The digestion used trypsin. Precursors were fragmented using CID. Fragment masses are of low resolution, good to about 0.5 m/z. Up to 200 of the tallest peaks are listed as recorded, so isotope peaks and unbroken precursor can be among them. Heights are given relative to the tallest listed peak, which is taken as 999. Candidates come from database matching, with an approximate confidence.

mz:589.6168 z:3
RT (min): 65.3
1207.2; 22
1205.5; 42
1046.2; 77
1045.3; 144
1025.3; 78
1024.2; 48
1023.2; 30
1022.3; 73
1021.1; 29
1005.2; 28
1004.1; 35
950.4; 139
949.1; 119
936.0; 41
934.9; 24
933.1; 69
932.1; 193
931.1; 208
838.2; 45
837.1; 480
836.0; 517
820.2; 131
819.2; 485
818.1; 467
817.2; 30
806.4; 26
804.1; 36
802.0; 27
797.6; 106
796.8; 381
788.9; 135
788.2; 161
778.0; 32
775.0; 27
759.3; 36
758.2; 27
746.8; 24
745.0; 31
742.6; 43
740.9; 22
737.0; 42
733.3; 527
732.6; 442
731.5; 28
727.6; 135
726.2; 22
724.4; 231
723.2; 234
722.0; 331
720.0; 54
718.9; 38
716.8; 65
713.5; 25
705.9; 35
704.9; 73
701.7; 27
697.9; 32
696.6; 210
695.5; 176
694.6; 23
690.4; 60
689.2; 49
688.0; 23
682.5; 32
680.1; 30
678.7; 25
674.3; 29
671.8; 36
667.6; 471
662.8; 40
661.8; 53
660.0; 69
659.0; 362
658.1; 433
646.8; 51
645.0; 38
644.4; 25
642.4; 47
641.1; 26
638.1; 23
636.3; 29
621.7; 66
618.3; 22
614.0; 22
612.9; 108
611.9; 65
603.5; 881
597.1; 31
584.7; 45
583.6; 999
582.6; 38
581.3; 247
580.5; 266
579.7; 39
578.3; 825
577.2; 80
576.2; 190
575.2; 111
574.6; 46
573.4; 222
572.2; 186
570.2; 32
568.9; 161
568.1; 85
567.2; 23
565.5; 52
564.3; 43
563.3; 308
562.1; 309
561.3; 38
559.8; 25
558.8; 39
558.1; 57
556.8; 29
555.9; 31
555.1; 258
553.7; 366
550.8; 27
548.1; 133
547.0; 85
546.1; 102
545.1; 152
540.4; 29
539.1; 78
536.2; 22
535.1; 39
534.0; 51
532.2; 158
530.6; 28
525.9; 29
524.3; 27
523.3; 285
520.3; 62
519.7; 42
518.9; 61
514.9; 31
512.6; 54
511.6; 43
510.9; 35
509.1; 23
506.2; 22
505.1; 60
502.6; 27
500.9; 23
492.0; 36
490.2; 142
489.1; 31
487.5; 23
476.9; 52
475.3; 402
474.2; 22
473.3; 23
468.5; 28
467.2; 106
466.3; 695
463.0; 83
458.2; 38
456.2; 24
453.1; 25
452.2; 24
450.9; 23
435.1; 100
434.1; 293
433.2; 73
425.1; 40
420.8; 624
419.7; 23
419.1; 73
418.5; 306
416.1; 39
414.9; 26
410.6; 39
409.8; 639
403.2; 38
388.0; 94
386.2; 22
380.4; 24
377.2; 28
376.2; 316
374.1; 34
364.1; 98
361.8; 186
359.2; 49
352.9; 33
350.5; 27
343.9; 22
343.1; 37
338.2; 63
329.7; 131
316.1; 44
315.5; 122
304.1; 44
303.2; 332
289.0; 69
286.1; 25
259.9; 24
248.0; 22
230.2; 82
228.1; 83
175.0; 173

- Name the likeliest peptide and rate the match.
  [TMT6plex]-EWLC[Carbamidomethyl]LNC[Carbamidomethyl]QMQR (confidence 0.99)

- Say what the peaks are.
  y1 175.0, y2 303.2, y3 434.1, y4 562.1, y5 722.0, y5++ 361.8, y6 836.0, y6++ 418.5, y7 949.1, y7++ 475.3, y8++ 555.1, b2 545.1, b3 658.1, b4 818.1, b5 931.1, b5++ 466.3, b6 1045.3, b6++ 523.3, b7++ 603.5, b8++ 667.6, b9++ 733.3, b10++ 796.8, p-H2O+++ 583.6, y3 iso1 435.1, b6 iso1 1046.2

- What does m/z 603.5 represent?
  m/z: 603.5 | Ion: b7++ | Description: the first 7 residues (EWLCLNC), charge 2+

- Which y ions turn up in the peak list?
  y1, y2, y3, y4, y5, y6, y7 and y8.